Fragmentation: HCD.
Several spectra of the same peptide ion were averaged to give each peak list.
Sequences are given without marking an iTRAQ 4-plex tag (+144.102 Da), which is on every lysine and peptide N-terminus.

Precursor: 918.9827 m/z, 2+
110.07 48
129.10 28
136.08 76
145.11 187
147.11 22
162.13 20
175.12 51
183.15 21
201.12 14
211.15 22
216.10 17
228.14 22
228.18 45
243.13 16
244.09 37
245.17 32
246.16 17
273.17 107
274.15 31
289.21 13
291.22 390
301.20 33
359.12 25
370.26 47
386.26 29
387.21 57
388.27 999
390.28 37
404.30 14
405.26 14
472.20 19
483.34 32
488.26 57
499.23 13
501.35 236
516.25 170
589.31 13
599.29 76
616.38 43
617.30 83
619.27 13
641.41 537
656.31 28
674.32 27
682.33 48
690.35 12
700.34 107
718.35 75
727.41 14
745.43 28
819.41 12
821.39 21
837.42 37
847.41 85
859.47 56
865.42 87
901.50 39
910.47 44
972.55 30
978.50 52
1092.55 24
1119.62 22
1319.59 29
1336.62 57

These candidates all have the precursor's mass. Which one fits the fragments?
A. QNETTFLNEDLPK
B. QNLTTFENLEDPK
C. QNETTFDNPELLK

Chosen: A (QNETTFLNEDLPK).

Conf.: confident
Explained peaks:
y2 388.27
y1 291.22
y3 501.35
cleaved tag 145.11
b3 516.25
b1 273.17
b5-H2O 700.34
b6 865.42
b6-H2O 847.41
b4 617.30
b4-H2O 599.29
b5 718.35
b10 1336.62
a3 488.26
b2 387.21
y6 859.47
b7 978.50
y2-H2O 370.26
prec-NH3²⁺ 910.47
y4 616.38
a6 837.42
int NE 244.09
y3-H2O 483.34
a1 245.17
y7 972.55
b10-NH3 1319.59
y5 745.43
int NED 359.12
b8 1092.55
int LN 228.14
int LP 211.15
y8 1119.62
int LP-CO 183.15
int LNED 472.20
int NE-CO 216.10
y5-H2O 727.41
b3-NH3 499.23
a4 589.31
a5 690.35